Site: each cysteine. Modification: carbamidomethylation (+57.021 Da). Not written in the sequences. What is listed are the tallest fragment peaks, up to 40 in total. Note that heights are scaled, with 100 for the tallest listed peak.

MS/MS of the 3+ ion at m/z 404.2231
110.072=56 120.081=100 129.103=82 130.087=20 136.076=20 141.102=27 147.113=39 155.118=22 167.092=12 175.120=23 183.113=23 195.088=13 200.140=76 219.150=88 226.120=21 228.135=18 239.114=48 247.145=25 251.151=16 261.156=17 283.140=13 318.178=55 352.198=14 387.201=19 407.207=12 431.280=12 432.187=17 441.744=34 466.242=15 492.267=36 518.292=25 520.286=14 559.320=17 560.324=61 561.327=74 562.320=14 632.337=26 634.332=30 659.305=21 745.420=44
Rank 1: NLTHLNLSGNK
ID confidence: 99%
Mods: none
Calculated mass: 1209.6466 Da
Neutral mass: 1209.647 Da
Peptide ends: one end was not made by the enzyme
Annotated peaks: 110.07 imm H | 129.10 y1-H2O+ | 130.09 y1-NH3+ | 147.11 y1+ | 200.14 a2+ | 228.14 b2+ | 261.16 y2+ | 318.18 y3+ | 352.20 int LTH | 387.20 y4-H2O+ | 441.74 y8++ | 466.24 b4+ | 492.27 y9++ | 518.29 y5+ | 632.34 y6+ | 745.42 y7+

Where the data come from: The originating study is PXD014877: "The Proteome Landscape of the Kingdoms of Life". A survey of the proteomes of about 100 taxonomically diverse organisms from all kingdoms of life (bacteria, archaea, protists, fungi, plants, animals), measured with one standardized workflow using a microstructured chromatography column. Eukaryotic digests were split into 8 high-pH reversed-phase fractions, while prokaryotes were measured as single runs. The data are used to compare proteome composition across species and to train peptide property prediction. The protease used was trypsin. Tandem mass spectra were obtained on Q Exactive by means of HCD fragmentation.